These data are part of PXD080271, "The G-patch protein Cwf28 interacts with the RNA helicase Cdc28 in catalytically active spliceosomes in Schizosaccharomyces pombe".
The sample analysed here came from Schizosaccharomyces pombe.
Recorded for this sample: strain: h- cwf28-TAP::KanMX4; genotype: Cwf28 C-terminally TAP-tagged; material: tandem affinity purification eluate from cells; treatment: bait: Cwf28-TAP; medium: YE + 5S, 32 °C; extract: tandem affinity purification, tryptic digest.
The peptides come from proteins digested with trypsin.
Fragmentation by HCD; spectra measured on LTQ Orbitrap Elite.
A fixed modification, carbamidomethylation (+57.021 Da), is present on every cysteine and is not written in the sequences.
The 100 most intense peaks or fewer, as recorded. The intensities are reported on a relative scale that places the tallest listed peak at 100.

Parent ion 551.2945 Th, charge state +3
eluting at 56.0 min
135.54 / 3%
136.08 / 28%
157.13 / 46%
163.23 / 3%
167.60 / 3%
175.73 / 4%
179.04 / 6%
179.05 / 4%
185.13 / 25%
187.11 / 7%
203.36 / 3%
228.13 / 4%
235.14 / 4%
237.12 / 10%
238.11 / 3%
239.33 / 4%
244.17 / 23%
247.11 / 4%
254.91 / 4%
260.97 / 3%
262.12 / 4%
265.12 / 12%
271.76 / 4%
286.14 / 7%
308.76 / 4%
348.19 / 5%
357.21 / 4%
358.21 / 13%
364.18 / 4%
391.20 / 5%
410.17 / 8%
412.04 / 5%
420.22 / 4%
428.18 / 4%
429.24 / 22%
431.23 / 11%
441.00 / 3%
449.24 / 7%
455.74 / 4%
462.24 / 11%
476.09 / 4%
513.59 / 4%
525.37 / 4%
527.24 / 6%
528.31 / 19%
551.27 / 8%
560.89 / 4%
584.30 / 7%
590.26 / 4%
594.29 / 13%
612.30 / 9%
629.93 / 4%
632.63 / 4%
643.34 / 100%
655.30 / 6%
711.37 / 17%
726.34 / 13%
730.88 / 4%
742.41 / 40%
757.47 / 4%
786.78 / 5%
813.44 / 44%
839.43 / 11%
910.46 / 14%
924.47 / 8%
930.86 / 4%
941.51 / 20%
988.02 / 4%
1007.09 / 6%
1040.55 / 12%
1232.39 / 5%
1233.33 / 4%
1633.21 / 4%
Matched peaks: 244.17 y2, 358.21 y3, 429.24 y4, 528.31 y5, 643.34 y6, 742.41 y7, 813.44 y8, 941.51 y9, 1040.55 y10, 185.13 b2, 348.19 b3, 449.24 b4, 612.30 b5, 711.37 b6, 839.43 b7, 910.46 b8, 924.47 y9-NH3, 462.24 y9-H2O^2, 431.23 b4-H2O, 594.29 b5-H2O, 157.13 a2, 584.30 a5, 228.13 internal VQ, 237.12 internal YT-CO, 247.11 internal YT-H2O, 265.12 internal YT, 286.14 internal AVD, 364.18 internal TYV, 391.20 internal YVQ, 410.17 internal YTY-H2O, 428.18 internal YTY, 136.08 immonium Y
Sequence: ALYTYVQAVDVANPK
Reliability: 0.99
Other candidates: n/a
Cleavages seen: 12 of 14; Protein's organism: Schizosaccharomyces pombe; Order not shown by the fragments: A1-L2, P14-K15